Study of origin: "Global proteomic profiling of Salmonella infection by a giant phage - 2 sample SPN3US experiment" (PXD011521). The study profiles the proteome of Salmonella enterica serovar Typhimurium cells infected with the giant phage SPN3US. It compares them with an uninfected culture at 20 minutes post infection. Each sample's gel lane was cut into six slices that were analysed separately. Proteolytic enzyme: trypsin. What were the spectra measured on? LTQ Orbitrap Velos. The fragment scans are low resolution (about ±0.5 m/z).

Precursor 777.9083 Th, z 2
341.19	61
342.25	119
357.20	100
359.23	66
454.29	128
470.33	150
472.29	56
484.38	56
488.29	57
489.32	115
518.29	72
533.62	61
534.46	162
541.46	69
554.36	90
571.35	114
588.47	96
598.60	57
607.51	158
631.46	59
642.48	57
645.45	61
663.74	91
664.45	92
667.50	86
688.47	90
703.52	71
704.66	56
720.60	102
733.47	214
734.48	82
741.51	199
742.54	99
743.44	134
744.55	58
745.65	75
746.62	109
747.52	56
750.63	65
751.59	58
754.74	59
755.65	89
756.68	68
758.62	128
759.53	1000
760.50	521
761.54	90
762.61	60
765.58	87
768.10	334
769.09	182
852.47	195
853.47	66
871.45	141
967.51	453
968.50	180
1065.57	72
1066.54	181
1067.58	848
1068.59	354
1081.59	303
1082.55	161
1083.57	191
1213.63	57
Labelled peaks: none made
Rank 1: not identified
Precursor neutral mass: 1553.802 Da